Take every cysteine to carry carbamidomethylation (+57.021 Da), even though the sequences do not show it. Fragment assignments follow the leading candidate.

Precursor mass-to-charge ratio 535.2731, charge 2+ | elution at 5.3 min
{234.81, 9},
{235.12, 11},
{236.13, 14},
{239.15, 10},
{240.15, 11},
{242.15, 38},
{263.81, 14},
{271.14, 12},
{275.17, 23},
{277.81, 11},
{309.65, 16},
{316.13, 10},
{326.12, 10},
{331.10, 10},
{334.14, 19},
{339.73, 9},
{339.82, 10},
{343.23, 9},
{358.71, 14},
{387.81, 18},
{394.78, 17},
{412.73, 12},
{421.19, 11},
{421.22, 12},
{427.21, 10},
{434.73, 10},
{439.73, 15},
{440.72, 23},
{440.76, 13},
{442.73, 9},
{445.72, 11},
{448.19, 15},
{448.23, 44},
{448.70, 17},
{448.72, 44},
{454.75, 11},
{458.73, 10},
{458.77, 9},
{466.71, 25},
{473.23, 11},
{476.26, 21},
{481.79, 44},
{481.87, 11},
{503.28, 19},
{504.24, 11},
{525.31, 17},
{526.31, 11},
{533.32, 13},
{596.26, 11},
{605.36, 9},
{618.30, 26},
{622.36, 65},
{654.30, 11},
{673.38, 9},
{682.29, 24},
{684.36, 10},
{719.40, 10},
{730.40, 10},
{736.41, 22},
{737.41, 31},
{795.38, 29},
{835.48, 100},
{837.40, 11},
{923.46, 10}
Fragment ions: 275.17 y2 +QK, 525.31 y4 +HI, 622.36 y5 +P, 736.41 y6 +N, 835.48 y7 +V, 334.14 b3 +SM(ox)V, 448.19 b4 +N, 682.29 b6 +PH, 795.38 b7 +I, 316.13 b3-H2O, 618.30 b6-CH4SO, 654.30 a6, 503.28 precursor-CH4SO²⁺, 448.23 int VNPH, 476.26 int PHIQ
Rank 1: SM(ox)VNPHIQK (prob. 99%)
Modified residues: oxidation on M2
Calculated mass: 1068.5386 Da
Precursor mass error: -6.5 ppm
Matched intensity: 39%
Measured neutral mass: 1068.532 Da

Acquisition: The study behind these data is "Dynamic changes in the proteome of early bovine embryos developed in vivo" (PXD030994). This sample is of Bos taurus origin. Digested with trypsin. Instrument of acquisition: timsTOF Pro.